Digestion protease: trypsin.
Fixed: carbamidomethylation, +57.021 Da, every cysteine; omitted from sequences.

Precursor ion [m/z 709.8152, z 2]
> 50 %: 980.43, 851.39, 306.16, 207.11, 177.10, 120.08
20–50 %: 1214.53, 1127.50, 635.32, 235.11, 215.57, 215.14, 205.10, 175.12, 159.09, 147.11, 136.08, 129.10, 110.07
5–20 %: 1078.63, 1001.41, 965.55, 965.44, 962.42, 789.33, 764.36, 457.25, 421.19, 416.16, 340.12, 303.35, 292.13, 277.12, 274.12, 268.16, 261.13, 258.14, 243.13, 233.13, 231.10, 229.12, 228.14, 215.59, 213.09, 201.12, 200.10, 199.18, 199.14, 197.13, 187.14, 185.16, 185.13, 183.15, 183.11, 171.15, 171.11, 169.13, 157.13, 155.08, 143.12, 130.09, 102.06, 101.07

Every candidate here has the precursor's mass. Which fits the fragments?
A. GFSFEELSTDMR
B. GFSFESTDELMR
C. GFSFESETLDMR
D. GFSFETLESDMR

The answer is C, GFSFESETLDMR.

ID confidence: 0.99
Peak assignments: y7 at 851.39 | immonium F at 120.08 | y8 at 980.43 | y2 at 306.16 | a2 at 177.10 | internal FS-CO at 207.11 | y1 at 175.12 | b2 at 205.10 | y10 at 1214.53 | y9 at 1127.50 | internal TL at 215.14 | y5 at 635.32 | internal FS at 235.11 | internal LD-CO at 201.12 | y6 at 764.36 | b3-H2O at 274.12 | b3 at 292.13 | internal TL-H2O at 197.13 | y3 at 421.19 | immonium E at 102.06 | y8-H2O at 962.42 | internal FE at 277.12 | internal TL-CO at 187.14 | internal LD at 229.12 | internal ET at 231.10 | internal ET-H2O at 213.09